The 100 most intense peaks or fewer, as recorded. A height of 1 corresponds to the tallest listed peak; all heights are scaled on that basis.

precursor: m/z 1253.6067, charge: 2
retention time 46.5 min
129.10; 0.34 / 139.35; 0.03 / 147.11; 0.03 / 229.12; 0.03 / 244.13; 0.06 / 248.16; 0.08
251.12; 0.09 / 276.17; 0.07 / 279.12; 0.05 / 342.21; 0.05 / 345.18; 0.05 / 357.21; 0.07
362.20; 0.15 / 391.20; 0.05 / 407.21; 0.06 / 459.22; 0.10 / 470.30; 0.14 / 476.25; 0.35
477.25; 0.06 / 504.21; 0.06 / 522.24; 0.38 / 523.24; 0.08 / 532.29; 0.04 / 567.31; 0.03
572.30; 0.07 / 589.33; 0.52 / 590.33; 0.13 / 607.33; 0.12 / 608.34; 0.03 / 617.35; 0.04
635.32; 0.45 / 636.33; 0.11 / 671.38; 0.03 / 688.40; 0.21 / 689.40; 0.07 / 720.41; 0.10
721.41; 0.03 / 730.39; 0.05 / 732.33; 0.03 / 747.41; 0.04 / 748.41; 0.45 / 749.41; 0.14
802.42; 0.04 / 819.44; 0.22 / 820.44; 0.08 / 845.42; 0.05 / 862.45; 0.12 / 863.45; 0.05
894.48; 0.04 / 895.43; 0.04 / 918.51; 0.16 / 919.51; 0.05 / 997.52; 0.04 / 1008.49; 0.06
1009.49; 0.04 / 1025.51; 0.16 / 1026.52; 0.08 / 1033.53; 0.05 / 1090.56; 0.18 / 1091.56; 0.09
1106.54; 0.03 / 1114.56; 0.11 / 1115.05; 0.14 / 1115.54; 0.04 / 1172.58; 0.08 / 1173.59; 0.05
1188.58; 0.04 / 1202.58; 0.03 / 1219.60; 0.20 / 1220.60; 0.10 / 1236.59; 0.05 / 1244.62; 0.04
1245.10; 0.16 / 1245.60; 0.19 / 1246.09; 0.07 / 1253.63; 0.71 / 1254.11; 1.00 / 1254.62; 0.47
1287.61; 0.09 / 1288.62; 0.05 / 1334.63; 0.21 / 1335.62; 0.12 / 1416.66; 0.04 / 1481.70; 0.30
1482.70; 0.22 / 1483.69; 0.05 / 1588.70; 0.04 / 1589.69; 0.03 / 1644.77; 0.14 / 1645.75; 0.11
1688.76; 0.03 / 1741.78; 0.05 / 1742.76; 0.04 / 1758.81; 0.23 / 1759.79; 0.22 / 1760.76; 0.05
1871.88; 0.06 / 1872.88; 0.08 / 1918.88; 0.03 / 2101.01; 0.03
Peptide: MFKDLINYFDEGDVMVLNNTK 0.99
Calculated mass: 2505.1920 Da
Precursor error: +2.7 ppm
Intensity explained: 72%
Source protein: S-adenosylmethionine:tRNA ribosyltransferase-isomerase (queA, F0RDQ5)
Species: Cellulophaga lytica
Marked peaks:
y1-H2O 129.10
y1 147.11
internal-DL 229.12
internal-KD 244.13
y2 248.16
a2 251.12
internal-FK 276.17
b2 279.12
y3-NH3 345.18
internal-KDL 357.21
y3 362.20
internal-FKD 391.20
b3 407.21
y4-NH3 459.22
internal-KDLI 470.30
y4 476.25
y4+i 477.25
b4 522.24
b4+i 523.24
y5-NH3 572.30
y5 589.33
y5+i 590.33
a5 607.33
a5+i 608.34
b5 635.32
b5+i 636.33
y6-NH3 671.38
y6 688.40
y6+i 689.40
a6 720.41
a6+i 721.41
b6 748.41
b6+i 749.41
y7-NH3 802.42
y7 819.44
y7+i 820.44
b7-NH3 845.42
b7 862.45
b7+i 863.45
y8 918.51
y8+i 919.51
a8 997.52
b8-NH3 1008.49
b8-NH3+i 1009.49
b8 1025.51
b8+i 1026.52
y9 1033.53
y10 1090.56
y10+i 1091.56
y19^2 1114.56
y19^2+i 1115.05
b9 1172.58
b9+i 1173.59
y11-NH3 1202.58
y11 1219.60
y11+i 1220.60
precursor-NH3^2 1245.10
precursor-NH3^2+i 1245.60
b10 1287.61
b10+i 1288.62
y12 1334.63
y12+i 1335.62
b11 1416.66
y13 1481.70
y13+i 1482.70
y13+2i 1483.69
b13 1588.70
b13+i 1589.69
y14 1644.77
y15-NH3 1741.78
y15 1758.81
y16 1871.88
y16+i 1872.88

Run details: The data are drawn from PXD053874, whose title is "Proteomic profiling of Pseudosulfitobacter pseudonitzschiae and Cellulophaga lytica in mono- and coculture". Organisms in this study: Cellulophaga lytica and Pseudosulfitobacter pseudonitzschiae. Peptides were generated by digestion with trypsin. MS/MS on Orbitrap Exploris 480, fragmentation by HCD.